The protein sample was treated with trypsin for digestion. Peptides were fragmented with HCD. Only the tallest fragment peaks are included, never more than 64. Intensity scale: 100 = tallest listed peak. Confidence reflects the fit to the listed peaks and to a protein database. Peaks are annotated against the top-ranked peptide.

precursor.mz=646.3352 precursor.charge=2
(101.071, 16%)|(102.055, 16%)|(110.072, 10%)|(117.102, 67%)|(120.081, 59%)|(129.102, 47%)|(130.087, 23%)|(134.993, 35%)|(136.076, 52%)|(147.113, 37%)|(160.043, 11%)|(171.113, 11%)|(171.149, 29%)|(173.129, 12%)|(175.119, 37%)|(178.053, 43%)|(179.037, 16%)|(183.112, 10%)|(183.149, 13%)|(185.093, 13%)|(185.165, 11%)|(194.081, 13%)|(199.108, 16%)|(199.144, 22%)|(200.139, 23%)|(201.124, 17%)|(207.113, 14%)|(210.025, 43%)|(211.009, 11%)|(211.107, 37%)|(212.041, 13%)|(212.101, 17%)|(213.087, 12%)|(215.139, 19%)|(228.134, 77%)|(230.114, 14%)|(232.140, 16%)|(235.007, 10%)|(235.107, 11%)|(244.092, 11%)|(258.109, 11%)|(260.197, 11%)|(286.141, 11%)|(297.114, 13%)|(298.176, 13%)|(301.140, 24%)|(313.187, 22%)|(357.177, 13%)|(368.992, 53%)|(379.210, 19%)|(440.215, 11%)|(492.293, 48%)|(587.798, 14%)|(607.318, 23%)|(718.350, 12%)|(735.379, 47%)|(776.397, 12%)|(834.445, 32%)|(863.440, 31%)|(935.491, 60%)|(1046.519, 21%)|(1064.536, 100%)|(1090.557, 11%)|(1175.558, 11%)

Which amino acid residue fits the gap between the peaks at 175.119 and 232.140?
The step is 57.021; glycine (G) has residue mass 57.021 and matches it.

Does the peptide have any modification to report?
Yes. Modification entry: deamidation on Q3.

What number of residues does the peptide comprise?
Length: 11 residues.

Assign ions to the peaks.
101.071  imm. Q
120.081  imm. F
173.129  TV-CO internal
175.119  y1
183.112  TV-H2O internal
200.139  a2
201.124  TV internal
211.107  b2-NH3
228.134  b2
230.114  QQ[+0.9840]-CO internal
232.140  y2
244.092  QD internal
258.109  QQ[+0.9840] internal
357.177  b3
379.210  y3
440.215  b4-H2O
492.293  y4
587.798  y10-H2O^2
607.318  y5
718.350  y6-NH3
735.379  y6
834.445  y7
935.491  y8
1046.519  y9-H2O
1064.536  y9
1175.558  y10-NH3

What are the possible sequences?
VQQ[+0.9840]TVQDLFGR
Reliability: very strong
Not ruled out: n/a

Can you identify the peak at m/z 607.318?
Ion: y5. m/z: 607.318. Corresponds to the last 5 residues (DLFGR), charge 1+.

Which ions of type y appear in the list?
y1, y2, y3, y4, y5, y6, y7, y8 and y9.

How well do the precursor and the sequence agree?
Since the calculated m/z is 646.3357, the error works out to -0.7 ppm.